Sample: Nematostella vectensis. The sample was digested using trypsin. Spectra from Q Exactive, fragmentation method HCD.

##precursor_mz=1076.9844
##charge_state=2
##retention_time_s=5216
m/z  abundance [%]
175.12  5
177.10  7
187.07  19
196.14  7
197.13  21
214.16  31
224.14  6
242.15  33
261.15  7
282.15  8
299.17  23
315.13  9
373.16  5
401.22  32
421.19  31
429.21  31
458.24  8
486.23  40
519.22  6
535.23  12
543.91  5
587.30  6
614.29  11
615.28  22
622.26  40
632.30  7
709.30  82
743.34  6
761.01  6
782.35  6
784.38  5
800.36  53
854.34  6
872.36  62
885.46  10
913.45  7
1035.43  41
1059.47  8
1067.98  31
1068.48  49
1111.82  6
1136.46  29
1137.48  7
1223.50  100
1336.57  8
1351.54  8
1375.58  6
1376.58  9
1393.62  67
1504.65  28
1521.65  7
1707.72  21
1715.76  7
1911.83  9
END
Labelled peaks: 261.15 y2 +NK, 421.19 y3 +C(cam), 535.23 y4 +N, 622.26 y5 +S, 709.30 y6 +S, 872.36 y7 +Y, 1035.43 y8 +Y, 1136.46 y9 +T, 1223.50 y10 +S, 1336.57 y11 +I, 1393.62 y12 +G, 1521.65 y13 +Q, 1707.72 y15 +GE, 1911.83 y17 +GF, 242.15 b2 +QL, 299.17 b3 +G, 632.30 b6 +FGE, 854.34 y7-H2O, 1375.58 y12-H2O, 1376.58 y12-NH3, 1504.65 y13-NH3, 224.14 b2-H2O, 282.15 b3-NH3, 429.21 b4-NH3, 486.23 b5-NH3, 614.29 b6-H2O, 615.28 b6-NH3, 743.34 b7-NH3, 800.36 b8-NH3, 913.45 b9-NH3, 1715.76 b16-NH3, 214.16 a2, 1067.98 precursor-H2O 2+, 1068.48 precursor-NH3 2+, 187.07 int. GE, 315.13 int. GEQ
Top candidate: QLGFGEQGISTYYSSNC(cam)NK
Estimated probability: 0.99
Modifications: carbamidomethylation on C17 | Elemental formula: C92H137N25O33S | Intensity explained: 86% | Bond coverage: 15 of 18 | Protein match: Dipeptidyl peptidase 3 (dpp3, A7RZW4) | Species: Nematostella vectensis